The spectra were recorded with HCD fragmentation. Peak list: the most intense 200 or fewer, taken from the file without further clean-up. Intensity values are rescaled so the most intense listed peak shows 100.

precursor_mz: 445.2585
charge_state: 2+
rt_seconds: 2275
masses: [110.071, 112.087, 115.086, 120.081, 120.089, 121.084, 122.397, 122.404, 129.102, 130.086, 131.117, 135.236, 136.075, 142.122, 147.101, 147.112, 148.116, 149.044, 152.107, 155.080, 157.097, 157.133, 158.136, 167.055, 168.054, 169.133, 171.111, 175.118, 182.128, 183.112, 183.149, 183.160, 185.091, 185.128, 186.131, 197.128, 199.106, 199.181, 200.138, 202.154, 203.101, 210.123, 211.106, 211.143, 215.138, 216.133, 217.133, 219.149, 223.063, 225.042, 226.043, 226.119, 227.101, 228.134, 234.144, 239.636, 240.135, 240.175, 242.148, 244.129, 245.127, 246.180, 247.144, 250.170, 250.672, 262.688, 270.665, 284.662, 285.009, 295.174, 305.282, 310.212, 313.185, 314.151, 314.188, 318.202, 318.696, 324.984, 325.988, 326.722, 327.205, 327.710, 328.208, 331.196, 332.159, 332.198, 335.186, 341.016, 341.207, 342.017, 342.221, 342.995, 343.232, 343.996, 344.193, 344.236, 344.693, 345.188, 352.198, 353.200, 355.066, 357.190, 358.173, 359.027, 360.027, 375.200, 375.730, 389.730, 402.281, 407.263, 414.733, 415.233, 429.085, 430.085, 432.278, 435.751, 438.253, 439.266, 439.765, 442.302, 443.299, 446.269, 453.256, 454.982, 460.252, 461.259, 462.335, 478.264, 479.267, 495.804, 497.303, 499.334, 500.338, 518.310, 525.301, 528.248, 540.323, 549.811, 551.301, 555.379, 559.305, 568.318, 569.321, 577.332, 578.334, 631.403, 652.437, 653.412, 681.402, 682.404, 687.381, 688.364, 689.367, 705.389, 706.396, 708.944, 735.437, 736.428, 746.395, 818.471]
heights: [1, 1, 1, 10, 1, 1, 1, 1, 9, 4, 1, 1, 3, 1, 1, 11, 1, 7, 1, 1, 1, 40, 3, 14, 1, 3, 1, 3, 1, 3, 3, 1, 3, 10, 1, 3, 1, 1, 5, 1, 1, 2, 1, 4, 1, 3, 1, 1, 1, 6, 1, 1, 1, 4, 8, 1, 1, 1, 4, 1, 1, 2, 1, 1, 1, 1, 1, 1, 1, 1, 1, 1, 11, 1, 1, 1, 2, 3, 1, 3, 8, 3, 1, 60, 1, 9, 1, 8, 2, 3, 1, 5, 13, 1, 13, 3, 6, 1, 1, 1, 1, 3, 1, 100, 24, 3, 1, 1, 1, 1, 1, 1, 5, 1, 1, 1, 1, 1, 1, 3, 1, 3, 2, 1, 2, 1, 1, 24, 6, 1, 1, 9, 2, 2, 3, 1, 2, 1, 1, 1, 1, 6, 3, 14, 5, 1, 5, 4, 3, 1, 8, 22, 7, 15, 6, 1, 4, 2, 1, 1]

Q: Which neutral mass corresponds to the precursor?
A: A neutral mass of 888.502 Da follows from (m/z − 1.00728) × 2.

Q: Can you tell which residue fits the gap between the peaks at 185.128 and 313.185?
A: The observed gap, 128.057, agrees with the residue mass of glutamine (Q), 128.059.

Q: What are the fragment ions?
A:
y1 +K: 147.112
y2 +S: 234.144
y3 +P: 331.196
y4 +F: 478.264
y4++: 239.636
y5 +V: 577.332
y6 +Q: 705.389
y7 +L: 818.471
b2 +AL: 185.128
b3 +Q: 313.185
y1-H2O: 129.102
y1-NH3: 130.086
y2-H2O: 216.133
y4-H2O: 460.252
y6-H2O: 687.381
y6-NH3: 688.364
y6-H2O++: 344.193
b3-H2O: 295.174
a2: 157.133
internal PS-CO: 157.097
internal PS: 185.091
internal QV-CO: 200.138
internal FP-CO: 217.133
internal VF-CO: 219.149
internal QV: 228.134
internal LQ: 242.148
internal FP: 245.127
internal VF: 247.144
internal FPS-H2O: 314.151
internal FPS: 332.159
internal QVF: 375.200
imm F: 120.081
imm F 13C: 121.084
y1 13C: 148.116
a2 13C: 158.136
b2 13C: 186.131
b3 13C: 314.188
y3 13C: 332.198
y6-H2O++ 13C: 344.693
y4-H2O 13C: 461.259
y4 13C: 479.267
y5 13C: 578.334
y6-NH3 13C: 689.367
y6 13C: 706.396

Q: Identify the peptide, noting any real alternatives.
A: ALQVFPSK
Posterior probability: 99%
Could also be: none in contention
Apparently also in the isolation window: RKGPELPLVPVK, 3+, precursor 444.95. Ions: y2 246.180, b3 342.221, y3 343.232, y4 442.302, b5 568.318, y6 652.437, b6 681.402